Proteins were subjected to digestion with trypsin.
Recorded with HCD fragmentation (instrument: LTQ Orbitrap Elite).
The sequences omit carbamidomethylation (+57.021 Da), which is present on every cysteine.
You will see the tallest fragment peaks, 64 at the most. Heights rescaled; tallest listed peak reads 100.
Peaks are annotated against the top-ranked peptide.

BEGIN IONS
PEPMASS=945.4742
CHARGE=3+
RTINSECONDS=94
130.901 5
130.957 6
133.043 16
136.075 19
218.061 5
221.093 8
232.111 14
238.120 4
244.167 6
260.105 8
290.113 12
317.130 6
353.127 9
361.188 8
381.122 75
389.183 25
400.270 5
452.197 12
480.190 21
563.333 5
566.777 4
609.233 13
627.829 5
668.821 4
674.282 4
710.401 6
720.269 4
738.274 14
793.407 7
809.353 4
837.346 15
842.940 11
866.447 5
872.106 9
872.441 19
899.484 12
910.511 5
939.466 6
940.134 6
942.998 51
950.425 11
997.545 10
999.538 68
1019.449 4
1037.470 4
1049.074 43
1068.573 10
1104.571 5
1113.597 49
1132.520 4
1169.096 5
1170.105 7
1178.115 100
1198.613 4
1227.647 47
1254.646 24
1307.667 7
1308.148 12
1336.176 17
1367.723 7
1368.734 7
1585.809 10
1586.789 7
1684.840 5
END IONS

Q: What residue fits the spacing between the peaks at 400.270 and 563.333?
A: Between the peaks lies a gap of 163.063, matching tyrosine (Y), for which the residue mass is 163.063.

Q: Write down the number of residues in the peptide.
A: Residues: 25.

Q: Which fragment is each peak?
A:
m/z 244.167: y2
m/z 400.270: y3
m/z 563.333: y4
m/z 710.401: y5
m/z 910.511: y7
m/z 997.545: y8
m/z 1068.573: y9
m/z 1254.646: y11
m/z 627.829: y11²⁺
m/z 1367.723: y12
m/z 1585.809: y14
m/z 793.407: y14²⁺
m/z 842.940: y15²⁺
m/z 899.484: y16²⁺
m/z 942.998: y17²⁺
m/z 999.538: y18²⁺
m/z 1049.074: y19²⁺
m/z 1113.597: y20²⁺
m/z 1178.115: y21²⁺
m/z 1227.647: y22²⁺
m/z 1307.667: y23²⁺
m/z 1336.176: y24²⁺
m/z 221.093: b2
m/z 381.122: b3
m/z 480.190: b4
m/z 609.233: b5
m/z 738.274: b6
m/z 837.346: b7
m/z 950.425: b8
m/z 1037.470: b9
m/z 1104.571: y20-H2O²⁺
m/z 1169.096: y21-H2O²⁺
m/z 720.269: b6-H2O
m/z 1019.449: b9-H2O
m/z 1132.520: b10-H2O
m/z 353.127: a3
m/z 452.197: a4
m/z 809.353: a7
m/z 939.466: precursor-H2O³⁺
m/z 218.061: int(GC)
m/z 232.111: int(CV-CO)
m/z 260.105: int(CV)
m/z 317.130: int(GCV)
m/z 389.183: int(SMLG)
m/z 133.043: immonium C(cam)
m/z 136.075: immonium Y
m/z 1368.734: y12 M+1

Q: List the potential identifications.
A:
1. YGCVEEVLSIVSMLGEASSLFYRPK	confident, 99%

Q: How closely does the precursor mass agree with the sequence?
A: The calculated m/z is 945.4750, so the error is -0.8 ppm.

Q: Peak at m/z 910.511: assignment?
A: The ion y7 accounts for m/z 910.511: the last 7 residues (SLFYRPK), charge 1+.

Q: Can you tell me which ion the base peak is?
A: At m/z 1178.115 the ion is y21²⁺, which denotes the last 21 residues (EEVLSIVSMLGEASSLFYRPK), charge 2+.

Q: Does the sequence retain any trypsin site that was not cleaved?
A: No.